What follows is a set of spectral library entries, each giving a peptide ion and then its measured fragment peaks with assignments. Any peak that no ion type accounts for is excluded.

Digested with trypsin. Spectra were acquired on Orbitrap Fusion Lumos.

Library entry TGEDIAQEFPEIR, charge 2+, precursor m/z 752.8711
1. 159.076,13 <b2>
2. 175.119,29 <y1>
3. 201.123,13 <DI-CO internal>
4. 227.103,6 <PE internal>
5. 229.118,9 <DI internal>
6. 245.077,9 <ED internal>
7. 288.119,11 <b3>
8. 288.204,19 <y2>
9. 302.099,9 <GED internal>
10. 403.147,39 <b4>
11. 497.271,9 <y4-NH3>
12. 514.300,28 <y4>
13. 661.370,30 <y5>
14. 790.411,31 <y6>
15. 901.442,12 <y7-NH3>
16. 918.472,47 <y7>
17. 989.508,100 <y8>
18. 1102.593,17 <y9>
19. 1217.622,17 <y10>
Posterior probability: 99%